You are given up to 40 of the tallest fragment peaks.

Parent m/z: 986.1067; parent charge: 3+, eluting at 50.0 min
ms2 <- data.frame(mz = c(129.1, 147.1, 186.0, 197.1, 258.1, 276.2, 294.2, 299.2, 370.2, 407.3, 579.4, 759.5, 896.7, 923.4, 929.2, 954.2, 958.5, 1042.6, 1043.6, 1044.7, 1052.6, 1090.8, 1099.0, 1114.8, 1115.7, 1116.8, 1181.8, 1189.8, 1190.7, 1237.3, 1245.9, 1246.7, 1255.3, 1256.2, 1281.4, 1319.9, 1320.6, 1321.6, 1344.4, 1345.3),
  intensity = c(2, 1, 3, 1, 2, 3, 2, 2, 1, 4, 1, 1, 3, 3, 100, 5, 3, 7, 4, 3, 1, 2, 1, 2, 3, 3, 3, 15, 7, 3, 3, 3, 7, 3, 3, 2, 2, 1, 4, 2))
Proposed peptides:
1. TAPPVLPTGYDSEEEEESRPMSYDEK (90%)
Modified residues: none
Monoisotopic mass: 2955.2968 Da
Share of listed intensity explained: 59%
Backbone bonds with an ion: 6 of 25
Residues the ladder does not order: T1-A2, P4-V5, P7-D24
Annotation: 147.1 is y1, 276.2 is y2, 1189.8 is y20++, 1245.9 is y21++, 1344.4 is y23++, 929.2 is y24+++, 579.4 is b6, 129.1 is y1-H2O

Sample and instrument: The sample comes from Mus musculus. The sample: strain: TX1072 female embryonic stem cell line or derived clone; material: embryonic stem cell nuclear extract; extract: anti-FLAG immunoprecipitation, on-bead digest. Digest: trypsin. MS2 spectra: HCD, acquired on Orbitrap Fusion. Low-resolution MS/MS; allow 0.5 m/z on fragment masses.